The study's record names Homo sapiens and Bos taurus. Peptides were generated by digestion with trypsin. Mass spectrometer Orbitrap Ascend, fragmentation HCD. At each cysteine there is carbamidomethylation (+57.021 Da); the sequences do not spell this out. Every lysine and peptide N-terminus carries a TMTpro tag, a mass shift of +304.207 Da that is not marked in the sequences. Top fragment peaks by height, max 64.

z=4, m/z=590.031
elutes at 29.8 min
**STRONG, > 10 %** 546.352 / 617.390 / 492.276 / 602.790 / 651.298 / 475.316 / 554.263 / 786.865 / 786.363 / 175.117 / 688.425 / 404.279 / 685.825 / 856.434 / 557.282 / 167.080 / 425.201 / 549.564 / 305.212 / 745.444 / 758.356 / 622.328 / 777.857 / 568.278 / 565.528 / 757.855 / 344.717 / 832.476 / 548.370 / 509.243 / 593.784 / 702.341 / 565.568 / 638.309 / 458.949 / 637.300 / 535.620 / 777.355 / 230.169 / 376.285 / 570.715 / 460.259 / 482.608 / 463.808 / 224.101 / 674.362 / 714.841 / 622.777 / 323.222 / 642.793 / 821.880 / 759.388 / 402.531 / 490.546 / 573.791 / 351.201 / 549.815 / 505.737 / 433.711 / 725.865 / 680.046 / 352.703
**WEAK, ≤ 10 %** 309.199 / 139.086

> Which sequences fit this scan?
VAAAAGSGPS[Phospho]PPGSPGHDRER [almost certain, 98%]

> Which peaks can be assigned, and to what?
y1 (175.117) | tag ion (305.212) | a1 (376.285) | b1 (404.279) | y7-NH3(2+) (425.201) | y7(2+) (433.711) | y3 (460.259) | b2 (475.316) | y9(2+) (505.737) | b3 (546.352) | y10(2+) (554.263) | y11-H2O(2+) (593.784) | y11(2+) (602.790) | b4 (617.390) | y12-H3PO4(2+) (637.300) | y13-H3PO4(2+) (685.825) | b5 (688.425) | b6 (745.444) | y15-H3PO4(2+) (757.855) | y15-H3PO4(2+) isotope (758.356) | y16-H3PO4(2+) (786.363) | y16-H3PO4(2+) isotope (786.865) | y17-H3PO4(2+) (821.880) | b7 (832.476)